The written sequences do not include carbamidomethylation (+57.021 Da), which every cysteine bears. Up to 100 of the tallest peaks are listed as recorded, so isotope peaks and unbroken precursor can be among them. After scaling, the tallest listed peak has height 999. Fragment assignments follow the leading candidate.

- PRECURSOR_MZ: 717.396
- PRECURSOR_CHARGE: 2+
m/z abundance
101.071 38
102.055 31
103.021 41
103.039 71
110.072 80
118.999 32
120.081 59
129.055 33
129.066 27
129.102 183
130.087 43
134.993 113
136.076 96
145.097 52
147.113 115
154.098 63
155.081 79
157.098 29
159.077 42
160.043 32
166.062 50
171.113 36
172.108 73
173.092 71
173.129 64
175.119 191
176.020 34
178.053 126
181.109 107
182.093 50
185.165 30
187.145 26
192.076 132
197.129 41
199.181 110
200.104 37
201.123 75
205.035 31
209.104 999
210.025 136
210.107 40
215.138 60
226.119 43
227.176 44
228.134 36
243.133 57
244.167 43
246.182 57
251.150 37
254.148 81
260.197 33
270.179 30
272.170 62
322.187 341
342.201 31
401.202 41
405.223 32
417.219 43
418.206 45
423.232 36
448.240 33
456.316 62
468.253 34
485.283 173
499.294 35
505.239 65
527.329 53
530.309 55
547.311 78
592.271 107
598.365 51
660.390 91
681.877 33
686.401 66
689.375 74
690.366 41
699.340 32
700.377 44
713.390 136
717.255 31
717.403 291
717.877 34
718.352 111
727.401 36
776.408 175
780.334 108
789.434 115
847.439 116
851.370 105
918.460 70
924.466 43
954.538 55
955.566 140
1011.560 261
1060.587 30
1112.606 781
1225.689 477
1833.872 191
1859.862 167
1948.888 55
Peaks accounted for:
m/z 175.119: y1 +R
m/z 272.170: y2 +P
m/z 499.294: y4 +NI
m/z 727.401: y6 +VE
m/z 954.538: y9 +GGL
m/z 1011.560: y10 +G
m/z 1112.606: y11 +T
m/z 1225.689: y12 +I
m/z 681.877: y13^2 +H
m/z 209.104: b2 +AH
m/z 322.187: b3 +I
m/z 423.232: b4 +T
m/z 468.253: b10^2
m/z 405.223: b4-H2O
m/z 689.375: b8-H2O
m/z 181.109: a2
m/z 228.134: internal GGL
m/z 270.179: internal GLV
m/z 342.201: internal LVE
m/z 102.055: imm. E
m/z 110.072: imm. H
m/z 210.107: b2 13C
Shortlist: {"AHITGGGLVENIPR": 0.99}
Molecular formula: C62H104N20O19 | Share of listed intensity explained: 40% | Bonds covered: 9 of 13 | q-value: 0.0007 | Organism: Saccharomyces cerevisiae | Precursor neutral mass: 1432.777 Da | Termini: one end was not made by the enzyme | Order taken from the database: G6-L8, V9-E10, N11-I12

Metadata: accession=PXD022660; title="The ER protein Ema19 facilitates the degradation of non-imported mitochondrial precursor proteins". Species listed for the study: Chlamydomonas reinhardtii and Saccharomyces cerevisiae. The study asks how the ER membrane protein Ema19 affects the fate of mitochondrial precursor proteins that fail to be imported in yeast. The sample: material: cell lysate; medium: full medium with 2% glucose; extract: GFP-Trap co-immunoprecipitation, on-bead tryptic digest. Protease: trypsin. Source instrument: Q Exactive HF. These are deconvoluted peaks, so an ion of higher charge, the precursor included, can appear at its 1+ m/z.